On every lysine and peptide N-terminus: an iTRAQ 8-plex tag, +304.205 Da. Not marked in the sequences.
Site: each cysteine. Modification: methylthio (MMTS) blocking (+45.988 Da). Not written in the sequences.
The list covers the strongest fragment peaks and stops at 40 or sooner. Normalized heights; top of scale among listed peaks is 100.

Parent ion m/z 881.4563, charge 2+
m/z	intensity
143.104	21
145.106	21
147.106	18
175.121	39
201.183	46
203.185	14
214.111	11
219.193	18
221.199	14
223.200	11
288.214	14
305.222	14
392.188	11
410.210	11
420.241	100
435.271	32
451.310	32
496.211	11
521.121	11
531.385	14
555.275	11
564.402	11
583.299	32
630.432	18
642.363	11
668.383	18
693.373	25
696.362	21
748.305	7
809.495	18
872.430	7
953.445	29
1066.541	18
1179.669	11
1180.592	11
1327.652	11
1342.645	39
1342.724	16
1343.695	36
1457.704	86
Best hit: DYLLMEEEFIR
How sure: confident, 99%
Molecular formula: C73[13C]7H124N17[15N]O24S
Share of listed intensity explained: 37%
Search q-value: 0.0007
Protein match: 26S proteasome regulatory subunit 4 (PSMC1, P62191)
Order not shown by the fragments: M5-E8, F9-I10
Matched peaks: 175.121 (y1) | 435.271 (y3) | 953.445 (y7) | 1066.541 (y8) | 1342.645 (y10) | 420.241 (b1) | 583.299 (b2) | 1327.652 (b8) | 1180.592 (b7-H2O) | 668.383 (a3)

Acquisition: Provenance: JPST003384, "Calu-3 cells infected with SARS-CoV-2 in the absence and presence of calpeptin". Sample from Homo sapiens. The sample: strain: Calu-3; material: cells. The peptides result from digestion with trypsin. The mass spectrometer used for acquisition was TripleTOF 5600.